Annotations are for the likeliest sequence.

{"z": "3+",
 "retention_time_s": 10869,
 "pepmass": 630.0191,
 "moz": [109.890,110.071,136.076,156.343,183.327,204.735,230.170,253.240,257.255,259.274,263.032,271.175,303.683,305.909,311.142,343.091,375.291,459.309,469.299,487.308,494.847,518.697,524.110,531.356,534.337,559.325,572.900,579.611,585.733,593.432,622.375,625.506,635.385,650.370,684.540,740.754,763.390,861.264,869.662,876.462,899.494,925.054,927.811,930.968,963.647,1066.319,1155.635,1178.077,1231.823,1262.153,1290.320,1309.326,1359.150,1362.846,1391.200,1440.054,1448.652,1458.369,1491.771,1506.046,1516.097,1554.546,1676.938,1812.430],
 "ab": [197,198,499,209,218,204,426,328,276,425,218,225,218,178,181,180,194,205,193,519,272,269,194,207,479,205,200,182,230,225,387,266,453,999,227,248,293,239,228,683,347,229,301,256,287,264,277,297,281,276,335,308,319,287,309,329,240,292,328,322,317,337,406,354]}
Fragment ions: {"650.370": "b(4)+", "876.462": "b(6)+", "487.308": "b(3)+", "136.076": "imm. Y", "534.337": "y(4)+", "635.385": "y(5)+", "230.170": "intact tag", "622.375": "a(4)+", "899.494": "y(7)+", "271.175": "y(2)-NH3+", "459.309": "a(3)+", "469.299": "b(3)-H2O+"}
Peptide candidates:
  (+229.16)-VGTYPELTYTFVIR [90%]
PTMs: a TMT 6/10/11-plex tag on the N-terminus; Molecular formula: C87[13C]4H139N18[15N]O24; Cleavages seen: 6 of 13; Source protein: Ig-like domain-containing protein (MGAL_10B077175, A0A8B6EIJ7); Taxon: Mytilus galloprovincialis; Order taken from the database: V1-T3, P5-E6, T8-Y9, F11-R14

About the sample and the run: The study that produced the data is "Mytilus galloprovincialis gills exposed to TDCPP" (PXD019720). The sample was sourced from Mytilus galloprovincialis. Conditions of this sample: run type: fraction series; material: gills; mixed conditions: control, solvent control (acetone) and TDCPP 10 µg/L at 7 and 28 days; extract: high pH reversed-phase peptide fraction; fraction: fraction 6. Digestion: trypsin. The experiment used LTQ Orbitrap Elite as its mass spectrometer.